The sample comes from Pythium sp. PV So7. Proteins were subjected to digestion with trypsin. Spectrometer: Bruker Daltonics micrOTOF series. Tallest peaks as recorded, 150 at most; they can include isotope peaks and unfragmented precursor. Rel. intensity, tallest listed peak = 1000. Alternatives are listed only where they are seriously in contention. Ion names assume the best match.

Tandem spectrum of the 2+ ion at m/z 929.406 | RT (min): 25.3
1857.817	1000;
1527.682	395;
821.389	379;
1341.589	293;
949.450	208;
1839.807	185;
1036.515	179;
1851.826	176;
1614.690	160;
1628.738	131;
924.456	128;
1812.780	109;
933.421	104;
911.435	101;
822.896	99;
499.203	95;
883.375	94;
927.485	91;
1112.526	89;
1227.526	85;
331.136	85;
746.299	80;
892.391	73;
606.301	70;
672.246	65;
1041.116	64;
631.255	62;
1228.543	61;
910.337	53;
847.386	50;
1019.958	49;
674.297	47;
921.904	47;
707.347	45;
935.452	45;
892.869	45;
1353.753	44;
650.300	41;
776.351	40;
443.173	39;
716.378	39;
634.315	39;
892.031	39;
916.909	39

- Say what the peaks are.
  y4 606.301
y5 +T 707.347
y7 +GG 821.389
y8 +Q 949.450
y9 +Y 1112.526
y10 +D 1227.526
y11 +N 1341.589
y12 +W 1527.682
y13 +S 1614.690
b2 +(cam)-WS 331.136
b4 +WN 631.255
b5 +D 746.299
b3-H2O 499.203

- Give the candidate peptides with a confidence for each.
  (cam)-WSWNDYQGGTC(cam)WLK - fairly high, 90%

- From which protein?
  Apple domain-containing protein (P43SY_006178, A0AAD5M8I2, Pythium insidiosum), residues 76 to 89.

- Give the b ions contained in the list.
  b2, b4 and b5.

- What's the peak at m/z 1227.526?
  m/z 1227.526 represents y10, namely the last 10 residues (DYQGGTCWLK), charge 1+.